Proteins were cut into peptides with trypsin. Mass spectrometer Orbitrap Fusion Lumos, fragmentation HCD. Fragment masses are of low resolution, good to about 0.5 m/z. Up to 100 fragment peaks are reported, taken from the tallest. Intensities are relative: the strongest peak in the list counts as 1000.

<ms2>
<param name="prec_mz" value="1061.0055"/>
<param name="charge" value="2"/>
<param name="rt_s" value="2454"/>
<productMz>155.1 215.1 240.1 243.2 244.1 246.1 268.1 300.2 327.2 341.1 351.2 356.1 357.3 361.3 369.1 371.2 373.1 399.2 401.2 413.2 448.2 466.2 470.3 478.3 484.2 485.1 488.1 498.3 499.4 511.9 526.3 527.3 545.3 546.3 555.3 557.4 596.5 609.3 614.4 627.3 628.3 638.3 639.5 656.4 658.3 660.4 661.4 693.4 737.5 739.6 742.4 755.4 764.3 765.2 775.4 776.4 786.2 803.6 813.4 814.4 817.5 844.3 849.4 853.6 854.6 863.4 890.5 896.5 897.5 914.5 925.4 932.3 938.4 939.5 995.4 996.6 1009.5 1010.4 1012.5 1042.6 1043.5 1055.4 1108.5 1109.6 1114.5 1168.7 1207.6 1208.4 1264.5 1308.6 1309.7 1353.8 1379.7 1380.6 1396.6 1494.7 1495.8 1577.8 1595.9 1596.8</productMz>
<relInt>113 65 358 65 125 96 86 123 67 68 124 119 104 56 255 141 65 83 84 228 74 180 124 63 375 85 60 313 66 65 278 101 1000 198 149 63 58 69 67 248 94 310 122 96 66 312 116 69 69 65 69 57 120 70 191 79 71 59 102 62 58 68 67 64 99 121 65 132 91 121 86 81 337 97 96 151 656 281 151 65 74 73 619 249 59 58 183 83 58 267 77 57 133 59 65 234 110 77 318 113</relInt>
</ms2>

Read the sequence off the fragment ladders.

With a charge of 2+, the precursor at m/z 1061.0055 amounts to 2119.996 Da as a neutral molecule.

Start at 19.018 (water plus a proton) and follow the y series from the C-terminus:
y2 246.1: +227.1 = a gap, perhaps A + R, or K/Q + V, or L/I + N
y3 361.3: +115.2 = D
y4 448.2: +86.9 = S
y5 545.3: +97.1 = P
y6 660.4: +115.1 = D
y7 775.4: +115.0 = D
y8 938.4: +163.0 = Y
y9 1009.5: +71.1 = A
y10 1108.5: +99.0 = V
y11 1207.6: +99.1 = V
y12 1308.6: +101.0 = T
y13 1379.7: +71.1 = A
y14 1494.7: +115.0 = D
y15 1595.9: +101.2 = T
MH+ minus the last y ion: 525.1 = a gap, not read here

The b series is read from the N-terminus and starts from a proton (1.007):
b(n) 356.1: +355.1 = a gap, not read here
b(n) 413.2: +57.1 = G
b(n) 526.3: +113.1 = L/I
b(n) 627.3: +101.0 = T
b(n) 742.4: +115.1 = D
b(n) 813.4: +71.0 = A
b(n) 914.5: +101.1 = T

Partial sequence: (355.1 Da)GLTDATVVAYDDPSD(227.1 Da). Read L as L or I.

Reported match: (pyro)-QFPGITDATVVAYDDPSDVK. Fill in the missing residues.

(pyro)-QFP weighs 355.153, for the gap of 355.1.
VK weighs 227.163, for the gap of 227.1.
Its calculated mass is 2119.995 Da, and the precursor gives 2119.996.

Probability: 0.99
Assigned peaks: 246.1 y2, 361.3 y3, 448.2 y4, 545.3 y5, 660.4 y6, 775.4 y7, 938.4 y8, 1009.5 y9, 1108.5 y10, 1207.6 y11, 1308.6 y12, 1379.7 y13, 1494.7 y14, 1595.9 y15, 932.3 y18^2, 356.1 b3, 413.2 b4, 526.3 b5, 627.3 b6, 742.4 b7, 813.4 b8, 914.5 b9, 1577.8 y15-H2O, 609.3 b6-H2O, 896.5 b9-H2O, 995.4 b10-H2O, 498.3 a5, 996.6 b10-NH3 or y19-H2O^2, 546.3 y5 13C, 628.3 b6 13C, 661.4 y6 13C, 776.4 y7 13C, 814.4 b8 13C, 939.5 y8 13C, 1010.4 y9 13C, 1109.6 y10 13C, 1208.4 y11 13C, 1309.7 y12 13C, 1380.6 y13 13C, 1495.8 y14 13C, 1596.8 y15 13C